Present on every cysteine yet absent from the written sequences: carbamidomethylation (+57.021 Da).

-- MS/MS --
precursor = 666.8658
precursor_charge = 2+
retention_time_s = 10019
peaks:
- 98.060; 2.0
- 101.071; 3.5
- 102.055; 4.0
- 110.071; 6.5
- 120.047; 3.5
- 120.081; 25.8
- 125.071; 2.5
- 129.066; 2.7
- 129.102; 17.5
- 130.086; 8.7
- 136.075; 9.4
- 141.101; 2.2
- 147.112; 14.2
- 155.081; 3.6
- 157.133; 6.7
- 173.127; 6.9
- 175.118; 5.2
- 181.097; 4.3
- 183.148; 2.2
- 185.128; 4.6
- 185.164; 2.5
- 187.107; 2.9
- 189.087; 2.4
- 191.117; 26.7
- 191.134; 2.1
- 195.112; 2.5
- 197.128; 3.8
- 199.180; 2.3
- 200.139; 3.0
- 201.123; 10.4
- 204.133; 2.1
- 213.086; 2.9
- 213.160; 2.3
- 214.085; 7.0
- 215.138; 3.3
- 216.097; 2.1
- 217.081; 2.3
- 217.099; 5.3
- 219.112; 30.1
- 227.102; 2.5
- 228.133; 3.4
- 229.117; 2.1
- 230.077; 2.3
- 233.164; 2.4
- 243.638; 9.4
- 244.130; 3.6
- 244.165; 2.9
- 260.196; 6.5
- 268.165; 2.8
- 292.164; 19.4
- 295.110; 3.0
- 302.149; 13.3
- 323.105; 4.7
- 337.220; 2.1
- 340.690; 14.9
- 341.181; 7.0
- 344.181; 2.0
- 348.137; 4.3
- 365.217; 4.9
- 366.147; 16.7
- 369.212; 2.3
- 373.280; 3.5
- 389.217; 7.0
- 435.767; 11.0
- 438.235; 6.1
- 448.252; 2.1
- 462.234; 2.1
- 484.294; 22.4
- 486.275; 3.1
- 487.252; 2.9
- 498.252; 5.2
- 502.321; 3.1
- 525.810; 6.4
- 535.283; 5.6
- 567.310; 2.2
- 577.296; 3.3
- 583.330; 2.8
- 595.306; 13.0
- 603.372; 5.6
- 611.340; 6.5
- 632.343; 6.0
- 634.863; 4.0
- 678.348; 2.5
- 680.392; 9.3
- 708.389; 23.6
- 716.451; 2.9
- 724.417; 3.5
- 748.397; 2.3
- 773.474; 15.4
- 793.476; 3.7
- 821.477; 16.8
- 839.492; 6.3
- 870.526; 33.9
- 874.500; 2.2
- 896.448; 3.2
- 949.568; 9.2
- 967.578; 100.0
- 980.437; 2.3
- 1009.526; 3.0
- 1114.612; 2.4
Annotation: 102.055 imm. E | 120.081 imm. F | 129.102 y1-18 | 130.086 y1-17 | 147.112 y1 | 155.081 int. PG | 191.117 a2 | 195.112 int. PP | 197.128 int. LT-18 | 215.138 int. LT | 219.112 b2 | 260.196 y2 | 268.165 int. PGL | 295.110 int. FM(ox) | 302.149 b3-64 | 344.181 int. LTE | 348.137 b3-18 | 365.217 int. PPGL | 366.147 b3 | 369.212 int. PGLT | 373.280 y3 | 435.767 y8^2 | 484.294 y9^2 | 498.252 int. PGLTE | 502.321 y4 | 595.306 int. PPGLTE | 603.372 y5 | 611.340 int. PGLTEI | 634.863 p-64^2 | 716.451 y6 | 773.474 y7 | 870.526 y8 | 896.448 b9-64 | 949.568 y9-18 | 967.578 y9 | 1009.526 b10-64 | 1114.612 y10
Leading candidate: AFM(ox)PPGLTEIIK (prob. 99%)
Modified residues: oxidation on M3
Formula: C62H101N13O17S
Calculated mass: 1331.7159 Da
Matched intensity: 59%
Bond coverage: 10 of 11
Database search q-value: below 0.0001
Observed mass: 1331.717 Da

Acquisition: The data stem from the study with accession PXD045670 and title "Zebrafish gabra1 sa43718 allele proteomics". The biological material was derived from Danio rerio. Conditions of this sample: material: whole brain homogenate. Cleaved with trypsin. Instrument of acquisition: Q Exactive.